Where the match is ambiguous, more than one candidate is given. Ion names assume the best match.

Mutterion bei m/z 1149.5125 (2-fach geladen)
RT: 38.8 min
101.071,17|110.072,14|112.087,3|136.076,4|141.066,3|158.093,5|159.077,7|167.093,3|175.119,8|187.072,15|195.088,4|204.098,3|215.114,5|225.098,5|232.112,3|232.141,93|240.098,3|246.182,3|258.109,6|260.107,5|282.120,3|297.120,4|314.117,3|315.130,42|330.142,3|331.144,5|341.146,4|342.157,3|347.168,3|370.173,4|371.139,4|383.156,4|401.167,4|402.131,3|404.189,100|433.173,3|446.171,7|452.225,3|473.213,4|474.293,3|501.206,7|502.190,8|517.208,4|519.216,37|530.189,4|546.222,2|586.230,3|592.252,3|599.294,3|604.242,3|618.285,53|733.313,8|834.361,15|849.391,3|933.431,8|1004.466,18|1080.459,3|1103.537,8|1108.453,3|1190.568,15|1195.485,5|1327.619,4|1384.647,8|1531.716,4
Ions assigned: 101.07 Q immonium, 110.07 H immonium, 112.09 R-17 immonium, 136.08 Y immonium, 158.09 y1-17, 159.08 a2, 167.09 int GH-28, 175.12 y1, 187.07 b2, 195.09 int GH, 215.11 y2-17, 225.10 int HS, 232.11 int QM-28, 232.14 y2, 240.10 int EQ-18, 258.11 int EQ, 260.11 int QM, 282.12 int GHS, 297.12 b3-18, 315.13 b3, 330.14 y3-17, 331.14 int QMA, 342.16 int FGH, 347.17 y3, 404.19 y4, 446.17 b4, 501.21 y5-18, 502.19 y5-17, 517.21 b5, 519.22 y5, 586.23 b6-18, 604.24 b6, 618.29 y6, 733.31 y7, 834.36 y8, 933.43 y9, 1004.47 y10, 1080.46 a10, 1103.54 y11, 1108.45 b10, 1190.57 y12, 1195.49 b11, 1327.62 y13, 1384.65 y14, 1531.72 y15
ID: GEQMASYFGHSVAVTDVN(+0.98)GDGR [0.99]
PTMs: deamidation on N18 | Theoretical neutral mass: 2297.0019 Da | Explained intensity: 90% | Organism: Homo sapiens | Precursor neutral mass: 2297.010 Da | Order not shown by the fragments: G1-E2

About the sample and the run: Taxon: Homo sapiens. Conditions of this sample: clinical group: histologically normal; time: adult; material: platelets; extract: basic reversed-phase peptide fractionation; method: basic reversed-phase fractionation, LTQ Orbitrap Velos; fraction: 03. The sample was digested using trypsin. Fragmentation by HCD.